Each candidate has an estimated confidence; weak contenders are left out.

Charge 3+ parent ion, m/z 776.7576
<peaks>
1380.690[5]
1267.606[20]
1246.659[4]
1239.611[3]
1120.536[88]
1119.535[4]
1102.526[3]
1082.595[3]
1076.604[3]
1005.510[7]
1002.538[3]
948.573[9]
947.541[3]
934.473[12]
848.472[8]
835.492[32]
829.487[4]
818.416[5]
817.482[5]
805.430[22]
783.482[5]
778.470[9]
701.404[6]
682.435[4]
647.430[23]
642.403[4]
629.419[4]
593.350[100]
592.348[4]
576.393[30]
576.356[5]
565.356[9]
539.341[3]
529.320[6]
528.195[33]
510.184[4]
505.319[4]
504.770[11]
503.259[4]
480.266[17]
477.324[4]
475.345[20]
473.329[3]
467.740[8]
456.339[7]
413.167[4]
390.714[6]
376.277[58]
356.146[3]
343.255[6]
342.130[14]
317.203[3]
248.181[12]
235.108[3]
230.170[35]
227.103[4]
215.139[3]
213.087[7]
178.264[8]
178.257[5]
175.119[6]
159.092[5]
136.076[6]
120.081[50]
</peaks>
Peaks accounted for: 120.081 = F immonium, 136.076 = Y immonium, 213.087 = int(PD), 230.170 = tag ion, 317.203 = b1, 342.130 = int(PDE), 376.277 = y1, 413.167 = int(PDEA), 475.345 = y2, 480.266 = b2, 528.195 = int(PDEAD), 565.356 = a3, 576.393 = y3, 593.350 = b3, 629.419 = y4-H2O, 647.430 = y4, 778.470 = y5, 805.430 = b5, 817.482 = y6-H2O, 835.492 = y6, 934.473 = b6, 948.573 = y7, 1005.510 = b7, 1102.526 = b8-H2O, 1120.536 = b8, 1239.611 = a9, 1267.606 = b9, 1380.690 = b10
Matches:
#1 (tmt)-SYIPDEADFLLGMATVK(tmt) (very high, 99%)
Modified residues: a TMT 6/10/11-plex tag on the N-terminus and a TMT 6/10/11-plex tag on K17; Molecular formula: C101[13C]8H172N20[15N]2O31S; Precursor mass error: +0.9 ppm; Backbone bonds with an ion: 15 of 16; Species: Cricetulus griseus; Precursor neutral mass: 2327.251 Da; Stretches of unproven order: P4-D5

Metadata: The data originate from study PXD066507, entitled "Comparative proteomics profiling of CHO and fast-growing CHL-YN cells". The sample is from Cricetulus griseus. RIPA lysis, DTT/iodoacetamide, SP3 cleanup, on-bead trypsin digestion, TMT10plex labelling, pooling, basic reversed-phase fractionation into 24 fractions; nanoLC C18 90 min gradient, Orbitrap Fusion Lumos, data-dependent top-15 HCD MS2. Sample details: tmt channels: CHO-K1-IgG cells, CHL-YN-IgG cells, lung tissue (triplicates); fraction: 12. Cleaved with trypsin. How were the spectra acquired? On Orbitrap Fusion Lumos, using HCD.